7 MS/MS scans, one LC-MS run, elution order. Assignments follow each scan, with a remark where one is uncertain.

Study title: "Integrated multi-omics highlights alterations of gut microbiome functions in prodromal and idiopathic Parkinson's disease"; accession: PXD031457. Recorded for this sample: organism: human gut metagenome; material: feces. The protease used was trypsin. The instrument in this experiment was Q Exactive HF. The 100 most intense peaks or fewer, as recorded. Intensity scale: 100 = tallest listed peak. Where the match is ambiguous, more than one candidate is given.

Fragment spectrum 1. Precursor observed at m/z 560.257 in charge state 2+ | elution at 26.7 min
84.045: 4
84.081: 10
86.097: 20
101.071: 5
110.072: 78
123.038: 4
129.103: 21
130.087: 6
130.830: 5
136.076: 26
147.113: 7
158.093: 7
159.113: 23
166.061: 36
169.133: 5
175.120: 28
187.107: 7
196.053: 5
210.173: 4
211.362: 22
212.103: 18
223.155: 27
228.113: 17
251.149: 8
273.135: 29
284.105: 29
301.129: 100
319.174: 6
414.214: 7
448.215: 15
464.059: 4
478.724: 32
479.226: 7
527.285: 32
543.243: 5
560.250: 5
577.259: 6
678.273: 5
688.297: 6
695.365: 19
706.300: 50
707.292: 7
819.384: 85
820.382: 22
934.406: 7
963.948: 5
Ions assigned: 84.05 = imm E-H2O, 86.10 = imm L/I, 158.09 = y1-NH3, 175.12 = y1, 273.14 = a2, 284.11 = b2-NH3, 301.13 = b2, 414.21 = b3, 577.26 = y5, 688.30 = y6-H2O, 706.30 = y6, 819.38 = y7, 820.38 = y7 iso1
Candidates: {"NWLESGEER": "moderate"}
Neutral mass: 1118.499 Da

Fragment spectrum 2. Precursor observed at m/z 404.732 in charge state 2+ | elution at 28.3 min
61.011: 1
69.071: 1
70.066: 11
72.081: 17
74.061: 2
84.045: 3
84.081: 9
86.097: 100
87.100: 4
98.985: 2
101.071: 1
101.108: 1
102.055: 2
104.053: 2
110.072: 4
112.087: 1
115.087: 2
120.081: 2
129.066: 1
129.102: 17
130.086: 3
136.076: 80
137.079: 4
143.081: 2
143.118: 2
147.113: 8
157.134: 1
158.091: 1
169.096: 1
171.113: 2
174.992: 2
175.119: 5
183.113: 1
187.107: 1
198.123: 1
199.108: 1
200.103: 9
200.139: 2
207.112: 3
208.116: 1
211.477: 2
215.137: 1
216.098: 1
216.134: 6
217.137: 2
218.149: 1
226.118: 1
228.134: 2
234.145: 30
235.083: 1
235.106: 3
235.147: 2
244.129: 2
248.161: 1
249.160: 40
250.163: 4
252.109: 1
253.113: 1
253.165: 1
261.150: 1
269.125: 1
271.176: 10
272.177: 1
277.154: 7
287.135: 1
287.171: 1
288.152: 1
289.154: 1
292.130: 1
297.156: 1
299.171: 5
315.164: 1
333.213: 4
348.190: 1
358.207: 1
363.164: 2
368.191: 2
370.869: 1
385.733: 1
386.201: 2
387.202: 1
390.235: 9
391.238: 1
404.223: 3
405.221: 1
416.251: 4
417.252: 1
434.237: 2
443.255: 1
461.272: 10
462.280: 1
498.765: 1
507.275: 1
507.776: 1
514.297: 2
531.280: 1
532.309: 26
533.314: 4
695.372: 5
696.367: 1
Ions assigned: 72.08 = imm V, 84.08 = imm K-NH3, 86.10 = imm L/I, 87.10 = imm L/I iso1, 101.07 = internal-AG-CO, 101.11 = imm K, 115.09 = internal-AA-CO, 129.07 = internal-AG, 129.10 = y1-H2O, 130.09 = y1-NH3, 136.08 = imm Y, 137.08 = imm Y iso1, 143.08 = internal-AA, 147.11 = y1, 187.11 = y4-NH3 2+, 200.10 = internal-AAG, 207.11 = internal-YA-CO, 208.12 = internal-YA-CO iso1, 216.13 = y2-H2O, 217.14 = y2-H2O iso1, 226.12 = internal-GVS-H2O, 228.13 = internal-AGV, 234.15 = y2, 235.11 = internal-YA, 235.15 = y2 iso1, 244.13 = internal-GVS, 249.16 = a2, 250.16 = a2 iso1, 277.15 = b2, 299.17 = internal-AAGV, 315.16 = internal-AGVS, 333.21 = y3, 348.19 = b3, 363.16 = internal-YAAG, 390.24 = y4, 391.24 = y4 iso1, 461.27 = y5, 514.30 = y6-H2O, 532.31 = y6, 533.31 = y6 iso1, 695.37 = y7
Candidates: {"LYAAGVSK": "very high"}
PTMs: none | Formula: C37H61N9O11 | Neutral mass: 807.449 Da

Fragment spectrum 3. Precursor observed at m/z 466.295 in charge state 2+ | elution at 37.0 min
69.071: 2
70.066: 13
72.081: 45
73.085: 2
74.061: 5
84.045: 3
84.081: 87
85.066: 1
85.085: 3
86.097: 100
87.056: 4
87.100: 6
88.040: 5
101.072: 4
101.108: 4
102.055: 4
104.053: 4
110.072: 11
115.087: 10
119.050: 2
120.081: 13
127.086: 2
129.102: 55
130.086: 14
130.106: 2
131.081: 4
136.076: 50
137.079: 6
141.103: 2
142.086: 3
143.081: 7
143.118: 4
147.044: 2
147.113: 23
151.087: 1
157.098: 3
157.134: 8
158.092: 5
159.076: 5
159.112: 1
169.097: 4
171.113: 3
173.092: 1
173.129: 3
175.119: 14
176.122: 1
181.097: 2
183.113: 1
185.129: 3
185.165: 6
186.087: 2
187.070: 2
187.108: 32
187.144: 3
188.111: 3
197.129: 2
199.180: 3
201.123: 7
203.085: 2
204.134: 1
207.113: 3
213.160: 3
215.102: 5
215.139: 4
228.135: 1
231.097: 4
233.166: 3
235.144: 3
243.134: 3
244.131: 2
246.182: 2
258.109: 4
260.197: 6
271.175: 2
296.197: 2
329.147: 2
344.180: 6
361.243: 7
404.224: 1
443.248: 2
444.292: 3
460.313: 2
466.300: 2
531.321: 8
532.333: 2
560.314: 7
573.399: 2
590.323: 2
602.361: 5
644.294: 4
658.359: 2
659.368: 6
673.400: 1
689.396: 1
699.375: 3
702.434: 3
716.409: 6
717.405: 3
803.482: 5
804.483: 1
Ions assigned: 72.08 = imm V, 73.09 = imm V iso1, 74.06 = imm T, 84.05 = imm E-H2O, 84.08 = imm K-NH3, 85.09 = imm K-NH3 iso1, 86.10 = imm L/I, 87.10 = imm L/I iso1, 101.11 = a1, 102.06 = imm E, 129.10 = y1-H2O, 130.09 = y1-NH3, 130.11 = y1-H2O iso1, 147.11 = y1, 260.20 = y2, 344.18 = internal-TEL, 361.24 = y3, 443.25 = internal-TELV, 460.31 = y4, 573.40 = y5, 702.43 = y6, 803.48 = y7, 804.48 = y7 iso1
Candidates: {"KTELVTLK": "high"}
PTMs: none | Formula: C42H78N10O13 | Neutral mass: 930.575 Da

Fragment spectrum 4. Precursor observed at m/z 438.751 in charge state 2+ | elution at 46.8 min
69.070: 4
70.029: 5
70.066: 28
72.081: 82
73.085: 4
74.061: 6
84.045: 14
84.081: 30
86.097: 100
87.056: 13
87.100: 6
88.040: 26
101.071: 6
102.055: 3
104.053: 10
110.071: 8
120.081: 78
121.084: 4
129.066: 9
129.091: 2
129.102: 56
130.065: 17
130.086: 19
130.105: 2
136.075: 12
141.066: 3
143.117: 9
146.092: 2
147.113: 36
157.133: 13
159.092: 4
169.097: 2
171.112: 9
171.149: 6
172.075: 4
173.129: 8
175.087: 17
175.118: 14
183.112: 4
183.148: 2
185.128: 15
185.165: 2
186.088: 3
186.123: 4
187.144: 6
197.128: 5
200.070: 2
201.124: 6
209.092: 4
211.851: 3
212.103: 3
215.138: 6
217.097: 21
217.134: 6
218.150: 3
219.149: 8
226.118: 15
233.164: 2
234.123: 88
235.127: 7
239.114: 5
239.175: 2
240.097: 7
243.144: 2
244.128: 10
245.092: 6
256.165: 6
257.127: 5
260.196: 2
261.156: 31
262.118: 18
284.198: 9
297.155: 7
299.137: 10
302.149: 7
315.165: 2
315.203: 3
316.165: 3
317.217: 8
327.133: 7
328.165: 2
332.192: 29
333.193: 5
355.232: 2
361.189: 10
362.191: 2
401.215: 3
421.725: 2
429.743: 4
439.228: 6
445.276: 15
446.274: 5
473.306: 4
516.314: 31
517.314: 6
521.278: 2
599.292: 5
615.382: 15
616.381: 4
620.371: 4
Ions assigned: 72.08 = imm V, 73.09 = imm V iso1, 84.08 = imm K-NH3, 86.10 = imm L/I, 87.06 = a1, 87.10 = imm L/I iso1, 120.08 = imm F, 121.08 = imm F iso1, 129.10 = y1-H2O, 130.09 = y1-NH3, 130.11 = y1-H2O iso1, 143.12 = internal-VA-CO, 147.11 = y1, 157.13 = internal-AL-CO, 171.11 = internal-VA, 185.13 = internal-AL, 186.09 = internal-AN, 234.12 = a2, 235.13 = a2 iso1, 243.14 = y2-H2O, 244.13 = y2-NH3, 245.09 = b2-NH3, 256.17 = internal-ALA, 261.16 = y2, 262.12 = b2, 284.20 = internal-VAL, 315.17 = y3-NH3, 332.19 = y3, 333.19 = y3 iso1, 355.23 = internal-VALA, 361.19 = b3, 362.19 = b3 iso1, 429.74 = prec-H2O 2+, 445.28 = y4, 516.31 = y5, 517.31 = y5 iso1, 615.38 = y6, 616.38 = y6 iso1
Candidates: {"NFVALANK": "high"}
PTMs: none | Formula: C40H65N11O11 | Neutral mass: 875.487 Da

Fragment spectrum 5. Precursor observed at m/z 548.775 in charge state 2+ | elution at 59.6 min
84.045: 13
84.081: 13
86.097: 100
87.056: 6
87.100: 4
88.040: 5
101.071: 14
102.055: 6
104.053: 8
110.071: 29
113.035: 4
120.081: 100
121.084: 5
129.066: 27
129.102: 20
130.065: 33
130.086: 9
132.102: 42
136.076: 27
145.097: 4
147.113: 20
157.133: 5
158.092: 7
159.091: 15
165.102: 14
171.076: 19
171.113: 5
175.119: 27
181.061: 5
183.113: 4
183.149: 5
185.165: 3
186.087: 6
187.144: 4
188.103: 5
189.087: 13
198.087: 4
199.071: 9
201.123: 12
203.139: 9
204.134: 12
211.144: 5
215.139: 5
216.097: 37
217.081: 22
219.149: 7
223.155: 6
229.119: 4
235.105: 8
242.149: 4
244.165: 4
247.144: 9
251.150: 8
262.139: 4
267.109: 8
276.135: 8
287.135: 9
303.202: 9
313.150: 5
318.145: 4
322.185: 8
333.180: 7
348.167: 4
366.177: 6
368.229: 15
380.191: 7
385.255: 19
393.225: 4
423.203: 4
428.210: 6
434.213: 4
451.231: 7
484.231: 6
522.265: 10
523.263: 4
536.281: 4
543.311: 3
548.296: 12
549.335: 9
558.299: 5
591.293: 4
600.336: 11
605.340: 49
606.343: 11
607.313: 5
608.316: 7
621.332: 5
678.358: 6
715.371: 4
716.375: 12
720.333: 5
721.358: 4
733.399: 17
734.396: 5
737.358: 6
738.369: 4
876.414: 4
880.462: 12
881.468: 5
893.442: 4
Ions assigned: 84.05 = imm Q-NH3, 86.10 = imm L/I, 87.10 = imm L/I iso1, 88.04 = imm D, 101.07 = imm Q, 120.08 = imm F, 121.08 = imm F iso1, 136.08 = imm Y, 158.09 = y1-NH3, 175.12 = y1, 189.09 = a2, 199.07 = b2-H2O, 217.08 = b2, 318.15 = internal-GYP, 368.23 = y3-NH3, 385.26 = y3, 605.34 = y5, 606.34 = y5 iso1, 716.38 = y6-NH3, 733.40 = y6, 734.40 = y6 iso1, 880.46 = y7, 881.47 = y7 iso1
Candidates: {"TDFQGYPLR": "moderate"}
Neutral mass: 1095.535 Da
Looks chimeric with: TNAALHEVGAL (2+), giving 132.10 = y1, 203.14 = y2, 216.10 = b2, 287.14 = b3, 608.32 = b6, 737.36 = b7, 893.44 = b9

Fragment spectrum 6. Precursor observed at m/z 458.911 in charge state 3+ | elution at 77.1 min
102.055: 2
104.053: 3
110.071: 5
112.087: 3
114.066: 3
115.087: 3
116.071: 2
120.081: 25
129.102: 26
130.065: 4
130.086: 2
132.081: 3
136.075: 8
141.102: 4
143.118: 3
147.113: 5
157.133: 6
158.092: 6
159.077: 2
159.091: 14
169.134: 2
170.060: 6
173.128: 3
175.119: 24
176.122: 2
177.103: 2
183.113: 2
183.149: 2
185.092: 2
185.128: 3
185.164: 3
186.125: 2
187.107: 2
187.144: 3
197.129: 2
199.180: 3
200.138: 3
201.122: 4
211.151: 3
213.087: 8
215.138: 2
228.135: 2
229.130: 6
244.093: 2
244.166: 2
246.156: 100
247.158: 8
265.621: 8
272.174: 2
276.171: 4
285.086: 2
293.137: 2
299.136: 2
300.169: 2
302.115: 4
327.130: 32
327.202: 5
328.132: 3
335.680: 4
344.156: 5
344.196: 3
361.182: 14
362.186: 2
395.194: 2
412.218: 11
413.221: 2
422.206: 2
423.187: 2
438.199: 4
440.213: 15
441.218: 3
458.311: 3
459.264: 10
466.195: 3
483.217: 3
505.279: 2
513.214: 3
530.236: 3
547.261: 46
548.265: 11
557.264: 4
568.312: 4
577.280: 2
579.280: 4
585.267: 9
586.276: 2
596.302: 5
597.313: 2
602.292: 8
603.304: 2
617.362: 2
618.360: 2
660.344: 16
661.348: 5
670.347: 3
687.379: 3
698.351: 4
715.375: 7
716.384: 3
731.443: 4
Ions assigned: no assignments
Candidates: unidentified
Neutral mass: 1373.711 Da

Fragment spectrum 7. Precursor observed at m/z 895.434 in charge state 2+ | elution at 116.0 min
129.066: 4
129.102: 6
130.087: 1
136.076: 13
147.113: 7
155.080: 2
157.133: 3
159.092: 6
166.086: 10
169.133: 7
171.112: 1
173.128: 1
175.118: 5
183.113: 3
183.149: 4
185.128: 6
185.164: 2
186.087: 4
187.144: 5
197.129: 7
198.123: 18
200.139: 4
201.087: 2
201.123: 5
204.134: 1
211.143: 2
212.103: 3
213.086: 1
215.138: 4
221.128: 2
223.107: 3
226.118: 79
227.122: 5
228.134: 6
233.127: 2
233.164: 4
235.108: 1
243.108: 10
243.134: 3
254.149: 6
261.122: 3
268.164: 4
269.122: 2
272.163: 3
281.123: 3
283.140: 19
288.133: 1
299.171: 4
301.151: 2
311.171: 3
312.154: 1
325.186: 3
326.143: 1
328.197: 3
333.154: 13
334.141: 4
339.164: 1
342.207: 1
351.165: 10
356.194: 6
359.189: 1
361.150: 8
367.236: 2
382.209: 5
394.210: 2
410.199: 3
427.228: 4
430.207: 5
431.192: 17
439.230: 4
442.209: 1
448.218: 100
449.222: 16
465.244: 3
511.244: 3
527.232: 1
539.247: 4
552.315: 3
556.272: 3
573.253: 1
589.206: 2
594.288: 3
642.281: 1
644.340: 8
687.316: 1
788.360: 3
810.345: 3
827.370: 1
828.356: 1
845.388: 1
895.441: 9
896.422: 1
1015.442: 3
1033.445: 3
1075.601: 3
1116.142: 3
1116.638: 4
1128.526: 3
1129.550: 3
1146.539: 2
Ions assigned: no assignments
Candidates: no confident match
Neutral mass: 1788.853 Da